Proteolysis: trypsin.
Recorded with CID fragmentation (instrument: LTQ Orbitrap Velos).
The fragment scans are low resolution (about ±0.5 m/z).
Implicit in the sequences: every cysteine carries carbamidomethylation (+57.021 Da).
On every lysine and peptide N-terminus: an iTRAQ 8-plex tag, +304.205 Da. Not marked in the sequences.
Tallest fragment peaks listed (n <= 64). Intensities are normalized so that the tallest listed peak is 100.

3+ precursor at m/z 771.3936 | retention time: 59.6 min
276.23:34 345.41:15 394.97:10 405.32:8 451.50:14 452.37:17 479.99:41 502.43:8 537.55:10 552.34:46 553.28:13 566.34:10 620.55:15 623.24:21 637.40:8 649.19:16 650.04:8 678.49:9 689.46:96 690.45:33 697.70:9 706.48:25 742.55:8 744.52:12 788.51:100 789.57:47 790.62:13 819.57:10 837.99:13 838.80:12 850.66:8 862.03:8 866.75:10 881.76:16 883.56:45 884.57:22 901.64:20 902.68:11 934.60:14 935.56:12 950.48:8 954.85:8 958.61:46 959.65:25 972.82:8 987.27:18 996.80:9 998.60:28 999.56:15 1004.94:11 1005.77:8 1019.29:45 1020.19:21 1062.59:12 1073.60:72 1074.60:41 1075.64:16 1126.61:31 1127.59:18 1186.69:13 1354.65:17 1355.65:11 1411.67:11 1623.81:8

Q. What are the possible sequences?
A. M(+15.99)NGFIDQIDGIVHFETR (almost certain, 99%)

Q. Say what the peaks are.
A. 788.51 [y6] | 689.46 [y5] | 1073.60 [y9] | 789.57 [y6 13C] | 958.61 [y8] | 552.34 [y4] | 883.56 [b5] | 1019.29 [b15²⁺] | 479.99 [y8²⁺] | 1074.60 [y9 13C] | 276.23 [y2] | 690.45 [y5 13C] | 1126.61 [b7] | 998.60 [b6] | 959.65 [y8 13C] | 706.48 [b10²⁺ or y12-H2O²⁺] | 901.64 [y7] | 1127.59 [b7 13C] | 452.37 [b1] | 1354.65 [b9] | 345.41 [y5²⁺] | 620.55 [b8²⁺] | 999.56 [b6 13C] | 451.50 [y7²⁺] | 553.28 [y4 13C] | 1186.69 [y10] | 902.68 [y7 13C] | 1355.65 [b9 13C] | 537.55 [y9²⁺] | 394.97 [y6²⁺] | 566.34 [b2] | 954.85 [b14²⁺] | 1623.81 [b12] | 405.32 [y3] | 742.55 [a4]

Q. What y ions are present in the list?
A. y2, y3, y4, y5, y6, y7, y8, y9 and y10.